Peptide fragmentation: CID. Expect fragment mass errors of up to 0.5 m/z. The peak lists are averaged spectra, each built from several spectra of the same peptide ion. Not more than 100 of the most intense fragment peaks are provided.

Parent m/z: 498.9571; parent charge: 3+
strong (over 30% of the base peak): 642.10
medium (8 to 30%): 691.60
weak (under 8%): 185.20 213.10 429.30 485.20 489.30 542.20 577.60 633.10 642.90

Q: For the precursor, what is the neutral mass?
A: 1493.849 Da. Working: subtract the proton mass 1.00728 from the m/z, then multiply by 3.

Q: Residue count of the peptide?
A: Peptide length = 13 residues.

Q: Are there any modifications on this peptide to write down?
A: The answer is no.

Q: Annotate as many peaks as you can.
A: a2 (185.20) | b2 (213.10) | y4 (429.30) | y10^2 (577.60) | y11^2 (642.10) | y12^2 (691.60)

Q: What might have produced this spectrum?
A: {"IVEALYTYIGKPK": "99%"}

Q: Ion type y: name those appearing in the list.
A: y4, y10, y11 and y12.